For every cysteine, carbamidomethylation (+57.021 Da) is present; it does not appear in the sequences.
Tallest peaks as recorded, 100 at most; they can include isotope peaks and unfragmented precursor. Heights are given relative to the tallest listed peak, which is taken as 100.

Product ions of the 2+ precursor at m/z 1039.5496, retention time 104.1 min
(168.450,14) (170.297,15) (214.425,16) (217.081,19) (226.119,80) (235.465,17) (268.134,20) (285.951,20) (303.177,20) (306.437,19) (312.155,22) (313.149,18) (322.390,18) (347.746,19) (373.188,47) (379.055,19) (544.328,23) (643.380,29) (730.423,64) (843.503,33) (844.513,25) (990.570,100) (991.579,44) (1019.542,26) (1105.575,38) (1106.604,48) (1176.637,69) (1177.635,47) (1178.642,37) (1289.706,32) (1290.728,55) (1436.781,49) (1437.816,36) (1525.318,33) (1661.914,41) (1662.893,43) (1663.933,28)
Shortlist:
  DTISPQFLADFISVGAIGAR (99%)
Chemical formula: C94H148N24O29; Explained intensity: 62%; Bonds covered: 11 of 19; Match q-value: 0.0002; From protein: Phospho-2-dehydro-3-deoxyheptonate aldolase (MMYC01_209645, A0A175VQ54); Cleavage: one end was not made by the enzyme
Fragment ions: b2 (217.081); PQ internal (226.119); y3 (303.177); b3-H2O (312.155); SPQ internal (313.149); PQF internal (373.188); y6 (544.328); y7 (643.380); y8 (730.423); y9 (843.503); y9 isotope (844.513); y10 (990.570); y10 isotope (991.579); y12 (1176.637); y12 isotope (1177.635); y12 2nd isotope (1178.642); y13 (1289.706); y14 (1436.781); y16 (1661.914)

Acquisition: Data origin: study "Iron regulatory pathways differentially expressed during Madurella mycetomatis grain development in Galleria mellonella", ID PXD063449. In terms of species, the sample is from Madurella mycetomatis. Recorded for this sample: strain: MM55; material: mycelia; treatment: iron limitation; time: 7 days; medium: iron-deplete yeast nitrogen base with glucose and glutamine, pH 6.5; extract: SDS lysate, FASP tryptic digest. Proteolysis was carried out with trypsin. Tandem mass spectra were obtained on Q Exactive by means of HCD fragmentation.